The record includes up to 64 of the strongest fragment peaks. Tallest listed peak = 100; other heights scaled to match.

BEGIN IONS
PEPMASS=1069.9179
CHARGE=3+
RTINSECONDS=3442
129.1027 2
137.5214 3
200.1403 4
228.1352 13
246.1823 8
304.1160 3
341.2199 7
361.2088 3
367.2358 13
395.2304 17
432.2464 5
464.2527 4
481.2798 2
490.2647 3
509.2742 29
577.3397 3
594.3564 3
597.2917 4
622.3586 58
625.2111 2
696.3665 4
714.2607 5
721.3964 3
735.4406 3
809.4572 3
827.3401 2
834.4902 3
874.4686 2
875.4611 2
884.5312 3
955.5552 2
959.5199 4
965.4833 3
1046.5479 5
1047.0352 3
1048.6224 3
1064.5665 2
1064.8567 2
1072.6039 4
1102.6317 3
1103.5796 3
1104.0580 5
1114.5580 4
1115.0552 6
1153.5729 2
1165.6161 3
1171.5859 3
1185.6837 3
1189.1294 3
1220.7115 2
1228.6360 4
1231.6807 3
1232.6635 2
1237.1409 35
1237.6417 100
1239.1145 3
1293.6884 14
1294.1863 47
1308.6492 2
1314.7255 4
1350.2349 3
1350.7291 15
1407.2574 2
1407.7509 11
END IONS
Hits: {"(pyro)-QGIINILPAVDELVDRVAGEFTSGNAIADVK": "90%"}
Mods: cyclisation to pyroglutamate on the N-terminus; Molecular formula: C142H231N37O47; Calculated mass: 3206.6823 Da; Bonds covered: 9 of 30; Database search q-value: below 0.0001; Taxon: Nitratidesulfovibrio vulgaris
Peaks accounted for:
y2: 246.1823
y3: 361.2088
y4: 432.2464
y9: 874.4686
y13: 1308.6492
y24^2: 1237.1409
y25^2: 1293.6884
y26^2: 1350.2349
y27^2: 1407.2574
b4: 395.2304
b5: 509.2742
b6: 622.3586
b7: 735.4406
y1-18: 129.1027
a4: 367.2358
a5: 481.2798
int(VAG): 228.1352
int(IIN): 341.2199
y24^2 isotope: 1237.6417

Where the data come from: The study's record names Nitratidesulfovibrio vulgaris str. Hildenborough and Methanococcus maripaludis S2. Recorded for this sample: material: whole cells; medium: CCMA medium, anaerobic, 37 °C; time: stationary phase. Proteins were subjected to digestion with trypsin. Mass spectrometer: Orbitrap Exploris 480. Fragmentation method: HCD.